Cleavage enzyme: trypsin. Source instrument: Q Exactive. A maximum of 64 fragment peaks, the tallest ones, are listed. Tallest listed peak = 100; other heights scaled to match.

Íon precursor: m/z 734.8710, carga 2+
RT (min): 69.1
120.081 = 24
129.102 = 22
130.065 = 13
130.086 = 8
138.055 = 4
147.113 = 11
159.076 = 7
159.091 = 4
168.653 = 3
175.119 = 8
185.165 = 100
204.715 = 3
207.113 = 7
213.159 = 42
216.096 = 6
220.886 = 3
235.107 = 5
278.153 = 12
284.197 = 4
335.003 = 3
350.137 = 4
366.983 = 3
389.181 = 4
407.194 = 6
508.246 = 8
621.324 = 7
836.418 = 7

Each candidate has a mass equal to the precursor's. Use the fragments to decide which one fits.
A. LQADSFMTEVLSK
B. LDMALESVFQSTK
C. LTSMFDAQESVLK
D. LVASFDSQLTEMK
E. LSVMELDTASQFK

D, peptide LVASFDSQLTEMK. Matched b and y ion counts: 1 for A, 1 for B, 1 for C, 8 for D and 1 for E.

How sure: 0.99
Fragment ions: 120.08 Imm-F | 129.10 y_1-H2O | 130.09 y_1-NH3 | 147.11 y_1 | 159.08 AS internal | 185.17 a_2 | 207.11 SF-CO internal | 213.16 b_2 | 216.10 SQ internal | 235.11 SF internal | 278.15 y_2 | 284.20 b_3 | 350.14 SFD internal | 389.18 y_3-H2O | 407.19 y_3 | 508.25 y_4 | 621.32 y_5 | 836.42 y_7